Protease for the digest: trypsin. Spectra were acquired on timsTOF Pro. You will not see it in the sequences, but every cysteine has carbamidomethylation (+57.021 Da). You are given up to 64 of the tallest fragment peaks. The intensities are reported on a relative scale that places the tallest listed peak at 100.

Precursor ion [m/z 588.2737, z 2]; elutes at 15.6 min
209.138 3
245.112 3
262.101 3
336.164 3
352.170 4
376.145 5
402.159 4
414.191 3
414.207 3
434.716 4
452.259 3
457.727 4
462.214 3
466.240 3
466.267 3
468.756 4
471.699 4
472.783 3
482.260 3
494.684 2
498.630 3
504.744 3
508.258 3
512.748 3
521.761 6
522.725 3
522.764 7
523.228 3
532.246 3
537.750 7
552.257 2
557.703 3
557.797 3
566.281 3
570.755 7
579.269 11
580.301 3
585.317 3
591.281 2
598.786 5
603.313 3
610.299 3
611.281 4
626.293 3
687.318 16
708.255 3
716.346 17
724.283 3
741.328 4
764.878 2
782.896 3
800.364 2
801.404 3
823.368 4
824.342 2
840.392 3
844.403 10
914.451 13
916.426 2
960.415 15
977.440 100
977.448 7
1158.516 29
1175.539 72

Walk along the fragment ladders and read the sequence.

Precursor m/z 588.2737 at 2+ works out to 1174.533 Da neutral mass.

y ladder from the C-terminus, baseline water + proton = 19.018:
y2 262.101: +243.083 = possibly D + Q, or E + N, or G + W
y3 376.145: +114.044 = N
y5 626.293: +250.148 = possibly H + L/I
y6 741.328: +115.035 = D
y7 840.392: +99.064 = V
y8 977.440: +137.048 = H
Taking the last y ion from MH+ leaves 198.10 = possibly P + T

b ladder from the N-terminus, baseline proton = 1.007:
b ion 336.164: +335.157 = residues left unassigned
b ion 687.318: +351.154 = residues left unassigned
b ion 914.451: +227.133 = possibly A + R, or L/I + N, or Q + V
From the end of the b ladder to the whole peptide (MH+, less water): 243.08 = possibly D + Q, or E + N

Across the two ladders, b 687.318 to the complement of y 626.293: 137.06 = H
Across the two ladders, b 687.318 to the complement of y 376.145: 113.08 = L/I

Together the steps give [198.10 Da]HVDHLN[243.083 Da], with each open stretch written as its mass. Mass does not tell L from I, so L stands for either.

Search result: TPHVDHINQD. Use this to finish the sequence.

TP accounts for the 198.10 gap (calc. 198.100).
QD accounts for the 243.083 gap (calc. 243.086).
Total: 1174.537 Da calculated, 1174.533 Da from the precursor.

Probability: 0.99
Annotation: y2 (262.101), b3 (336.164), y3 (376.145), b8++ (457.727), b9-H2O++ (512.748), b9++ (521.761), b5-H2O (532.246), y9++ (537.750), precursor-H2O++ (579.269), y5 (626.293), b6 (687.318), y6-NH3 (724.283), y6 (741.328), y7-NH3 (823.368), y7 (840.392), b8 (914.451), y8-NH3 (960.415), y8 (977.440), precursor (1175.539)